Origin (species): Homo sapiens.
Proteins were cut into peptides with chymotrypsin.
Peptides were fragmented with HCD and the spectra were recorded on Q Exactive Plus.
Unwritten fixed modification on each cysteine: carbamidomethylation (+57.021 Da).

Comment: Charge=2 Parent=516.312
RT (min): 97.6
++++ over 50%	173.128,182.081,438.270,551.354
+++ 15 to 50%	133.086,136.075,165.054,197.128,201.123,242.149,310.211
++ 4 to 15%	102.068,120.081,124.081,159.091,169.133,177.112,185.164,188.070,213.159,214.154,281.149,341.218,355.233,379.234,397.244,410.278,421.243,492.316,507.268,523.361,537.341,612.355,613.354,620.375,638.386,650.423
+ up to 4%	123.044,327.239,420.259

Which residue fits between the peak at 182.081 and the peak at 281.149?
The spacing of 99.068 matches valine (V), whose residue mass is 99.068.

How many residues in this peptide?
Residue count: 9.

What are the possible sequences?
{"SIPVIQIVY": 0.99}

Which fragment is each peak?
imm(Y) = 136.075, a2 = 173.128, y1 = 182.081, b2 = 201.123, y2 = 281.149, internal-IPV = 310.211, internal-VIQ = 341.218, internal-IQI = 355.233, b4-H2O = 379.234, b4 = 397.244, internal-PVIQ = 438.270, b5-H2O = 492.316, internal-PVIQI = 551.354, b6-H2O = 620.375, b6 = 638.386, internal-PVIQIV = 650.423

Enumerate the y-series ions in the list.
y1 and y2.